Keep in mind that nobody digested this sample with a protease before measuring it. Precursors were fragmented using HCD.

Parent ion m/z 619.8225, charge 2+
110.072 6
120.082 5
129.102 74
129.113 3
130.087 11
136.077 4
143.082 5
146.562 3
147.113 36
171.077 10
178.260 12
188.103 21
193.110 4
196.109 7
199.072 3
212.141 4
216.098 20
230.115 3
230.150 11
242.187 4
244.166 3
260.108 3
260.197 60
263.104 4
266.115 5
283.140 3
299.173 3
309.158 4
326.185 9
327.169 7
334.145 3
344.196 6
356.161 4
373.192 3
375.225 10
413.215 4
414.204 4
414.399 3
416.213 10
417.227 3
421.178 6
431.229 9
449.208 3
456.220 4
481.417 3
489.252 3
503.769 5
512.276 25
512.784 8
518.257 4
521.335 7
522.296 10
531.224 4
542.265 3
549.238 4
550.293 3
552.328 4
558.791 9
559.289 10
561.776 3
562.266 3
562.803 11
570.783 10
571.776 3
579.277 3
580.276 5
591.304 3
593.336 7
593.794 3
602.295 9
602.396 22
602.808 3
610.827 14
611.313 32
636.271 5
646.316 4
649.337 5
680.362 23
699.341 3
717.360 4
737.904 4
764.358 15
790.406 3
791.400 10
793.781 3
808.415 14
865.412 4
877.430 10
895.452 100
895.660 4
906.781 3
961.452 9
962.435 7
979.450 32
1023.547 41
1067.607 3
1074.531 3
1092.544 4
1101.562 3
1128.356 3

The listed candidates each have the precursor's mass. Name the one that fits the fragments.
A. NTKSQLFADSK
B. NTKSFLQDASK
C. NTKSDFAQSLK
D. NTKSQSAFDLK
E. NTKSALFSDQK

NTKSQSAFDLK, candidate D.

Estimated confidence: 0.99
Fragment ions:
120.082  imm(F)
129.102  y1-H2O+
130.087  y1-NH3+
147.113  y1+
188.103  a2+
199.072  b2-NH3+
212.141  internal TK-H2O
216.098  b2+
230.150  internal TK
242.187  y2-H2O+
260.197  y2+
263.104  internal FD
326.185  b3-H2O+
327.169  b3-NH3+
344.196  b3+
375.225  y3+
413.215  b4-H2O+
414.204  b4-NH3+
431.229  b4+
503.769  y9-NH3++
512.276  y9++
522.296  y4+
542.265  b5-NH3+
559.289  b5+
562.803  y10++
593.336  y5+
610.827  parent-H2O++
611.313  parent-NH3++
646.316  b6+
680.362  y6+
699.341  b7-H2O+
717.360  b7+
790.406  y7-H2O+
791.400  y7-NH3+
808.415  y7+
877.430  y8-H2O+
895.452  y8+
961.452  b9-H2O+
962.435  b9-NH3+
979.450  b9+
1023.547  y9+
1074.531  b10-H2O+
1092.544  b10+